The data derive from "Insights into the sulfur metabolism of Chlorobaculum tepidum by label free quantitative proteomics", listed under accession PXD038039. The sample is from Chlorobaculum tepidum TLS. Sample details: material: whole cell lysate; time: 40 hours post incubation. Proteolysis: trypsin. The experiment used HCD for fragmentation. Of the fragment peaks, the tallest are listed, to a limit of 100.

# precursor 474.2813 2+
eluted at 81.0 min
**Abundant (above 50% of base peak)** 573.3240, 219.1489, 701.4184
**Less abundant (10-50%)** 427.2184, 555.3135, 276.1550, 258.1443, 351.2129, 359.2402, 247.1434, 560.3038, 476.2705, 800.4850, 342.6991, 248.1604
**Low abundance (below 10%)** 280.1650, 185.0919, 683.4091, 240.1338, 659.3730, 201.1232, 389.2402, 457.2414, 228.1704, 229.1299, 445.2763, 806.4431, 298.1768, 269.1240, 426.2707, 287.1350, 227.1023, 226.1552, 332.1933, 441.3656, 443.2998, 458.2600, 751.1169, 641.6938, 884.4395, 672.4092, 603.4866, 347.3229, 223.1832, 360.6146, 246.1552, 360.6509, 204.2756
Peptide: FVKPSIEK
How sure: 0.99
Formula: C45H74N10O12 | Share of listed intensity explained: 77% | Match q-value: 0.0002 | Species: Chlorobaculum tepidum | Specificity: one end was not made by the enzyme | Order not fixed by the main ion series: E7-K8
Fragment matches:
185.09 PS internal
201.12 SI internal
219.15 a2
226.16 KP internal
228.17 VK internal
247.14 b2
258.14 y2-H2O
276.16 y2
280.17 b5++
298.18 PSI internal
342.70 y6-NH3++
351.21 y6++
389.24 y3
426.27 KPSI internal
427.22 PSIE internal
458.26 y4-H2O
476.27 y4
555.31 y5-H2O
573.32 y5
672.41 b6
683.41 y6-H2O
701.42 y6
800.49 y7